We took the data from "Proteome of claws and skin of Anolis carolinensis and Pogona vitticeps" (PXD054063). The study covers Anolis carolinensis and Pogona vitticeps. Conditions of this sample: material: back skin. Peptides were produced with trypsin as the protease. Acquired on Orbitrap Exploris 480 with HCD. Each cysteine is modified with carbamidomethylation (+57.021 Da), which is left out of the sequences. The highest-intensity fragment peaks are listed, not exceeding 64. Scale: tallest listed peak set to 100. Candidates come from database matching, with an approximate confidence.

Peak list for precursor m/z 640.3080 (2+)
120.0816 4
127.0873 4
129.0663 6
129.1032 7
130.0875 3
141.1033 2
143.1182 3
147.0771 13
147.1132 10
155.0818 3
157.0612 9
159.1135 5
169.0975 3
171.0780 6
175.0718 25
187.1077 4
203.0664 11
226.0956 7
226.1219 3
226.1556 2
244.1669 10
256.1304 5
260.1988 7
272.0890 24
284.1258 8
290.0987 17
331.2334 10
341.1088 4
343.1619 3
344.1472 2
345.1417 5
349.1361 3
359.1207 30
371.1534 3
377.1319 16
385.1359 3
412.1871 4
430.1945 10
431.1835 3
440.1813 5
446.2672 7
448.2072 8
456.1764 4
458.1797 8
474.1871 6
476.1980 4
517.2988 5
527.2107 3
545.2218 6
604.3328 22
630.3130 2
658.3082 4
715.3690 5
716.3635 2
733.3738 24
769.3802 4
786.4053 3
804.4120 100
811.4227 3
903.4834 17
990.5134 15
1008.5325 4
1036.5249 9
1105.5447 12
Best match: SSDSVAESADALK, probability 99%
Modifications: none | Calculated monoisotopic mass: 1278.5939 Da | Error: +5.9 ppm | Bond coverage: 11 of 12 | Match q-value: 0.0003 | Neutral mass: 1278.601 Da | Order not fixed by the main ion series: none
Explained peaks: y1-H2O = 129.1032, y1-NH3 = 130.0875, a2 = 147.0771, y1 = 147.1132, b2-H2O = 157.0612, internal SV-CO = 159.1135, internal SV-H2O = 169.0975, b2 = 175.0718, internal SV = 187.1077, internal SD = 203.0664, y2 = 260.1988, b3-H2O = 272.0890, b3 = 290.0987, y3 = 331.2334, internal SADA = 345.1417, a4 = 349.1361, b4-H2O = 359.1207, b4 = 377.1319, y4 = 446.2672, a5 = 448.2072, b5 = 476.1980, y5 = 517.2988, y6 = 604.3328, y7-H2O = 715.3690, y7 = 733.3738, y8-H2O = 786.4053, y8 = 804.4120, y9 = 903.4834, y10 = 990.5134, y11 = 1105.5447